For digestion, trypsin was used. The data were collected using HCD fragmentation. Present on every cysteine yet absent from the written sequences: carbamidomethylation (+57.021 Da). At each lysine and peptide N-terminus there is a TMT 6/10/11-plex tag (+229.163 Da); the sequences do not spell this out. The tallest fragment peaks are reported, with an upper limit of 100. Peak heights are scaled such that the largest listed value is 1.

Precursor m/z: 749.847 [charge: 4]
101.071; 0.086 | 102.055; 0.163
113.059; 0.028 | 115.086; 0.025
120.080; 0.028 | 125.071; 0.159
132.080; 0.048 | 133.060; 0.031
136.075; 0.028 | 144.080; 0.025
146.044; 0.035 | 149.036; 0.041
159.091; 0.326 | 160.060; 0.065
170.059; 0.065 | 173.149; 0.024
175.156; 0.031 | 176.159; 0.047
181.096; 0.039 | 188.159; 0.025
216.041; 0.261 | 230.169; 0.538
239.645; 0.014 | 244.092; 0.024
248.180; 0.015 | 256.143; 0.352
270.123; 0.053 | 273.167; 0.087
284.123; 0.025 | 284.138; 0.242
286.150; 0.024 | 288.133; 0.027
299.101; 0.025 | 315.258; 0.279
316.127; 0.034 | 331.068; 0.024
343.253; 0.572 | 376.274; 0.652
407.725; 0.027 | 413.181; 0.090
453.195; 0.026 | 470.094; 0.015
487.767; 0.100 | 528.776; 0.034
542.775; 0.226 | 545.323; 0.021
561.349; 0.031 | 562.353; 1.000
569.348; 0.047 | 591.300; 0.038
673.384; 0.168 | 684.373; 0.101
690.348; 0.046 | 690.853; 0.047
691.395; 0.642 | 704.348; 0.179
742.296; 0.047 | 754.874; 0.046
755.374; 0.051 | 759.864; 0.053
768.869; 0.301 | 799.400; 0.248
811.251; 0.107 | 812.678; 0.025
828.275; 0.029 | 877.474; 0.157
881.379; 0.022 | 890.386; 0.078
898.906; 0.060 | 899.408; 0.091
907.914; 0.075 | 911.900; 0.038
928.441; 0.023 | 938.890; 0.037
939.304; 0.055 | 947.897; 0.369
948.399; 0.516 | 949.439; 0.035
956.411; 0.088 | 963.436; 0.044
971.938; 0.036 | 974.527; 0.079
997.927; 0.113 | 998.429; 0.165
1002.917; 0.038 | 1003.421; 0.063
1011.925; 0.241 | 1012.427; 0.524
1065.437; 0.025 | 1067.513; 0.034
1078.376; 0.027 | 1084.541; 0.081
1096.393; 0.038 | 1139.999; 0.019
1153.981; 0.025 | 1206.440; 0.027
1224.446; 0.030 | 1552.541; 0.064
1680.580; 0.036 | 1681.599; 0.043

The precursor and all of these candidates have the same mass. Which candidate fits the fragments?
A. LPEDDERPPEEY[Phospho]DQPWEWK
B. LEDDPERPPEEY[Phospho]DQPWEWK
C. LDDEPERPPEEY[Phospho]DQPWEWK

A fits best. How many b and y ions does each candidate match? 19 for A, 17 for B and 17 for C.

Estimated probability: 99%
Identified fragments: imm(Q) at 101.071; imm(E) at 102.055; imm(Y) at 136.075; imm(W) at 159.091; imm(Y(ph)) at 216.041; cleaved tag at 230.169; int. DQ at 244.092; int. PW-CO at 256.143; y2-NH3²⁺ at 273.167; int. PW at 284.138; int. ER at 286.150; int. WE-CO at 288.133; a1 at 315.258; int. WE at 316.127; b1 at 343.253; y1 at 376.274; int. PWE at 413.181; int. PPEE at 453.195; y5²⁺ at 487.767; b7²⁺ at 542.775; y2-NH3 at 545.323; y2 at 562.353; b3 at 569.348; b8²⁺ at 591.300; y3-H2O at 673.384; b4 at 684.373; y3 at 691.395; b10²⁺ at 704.348; int. PEDDER at 742.296; b11-H2O²⁺ at 759.864; b11²⁺ at 768.869; b5 at 799.400; int. PPEEY[Phospho]D at 811.251; y4 at 877.474; b12-H2O²⁺ at 881.379; b12²⁺ at 890.386; b6 at 928.441; b13-H2O²⁺ at 938.890; b13²⁺ at 947.897; y12-NH3²⁺ at 948.399; y5 at 974.527; b14-H2O²⁺ at 1002.917; b14-NH3²⁺ at 1003.421; b14²⁺ at 1011.925; b14²⁺ iso1 at 1012.427; b7-NH3 at 1067.513; b7 at 1084.541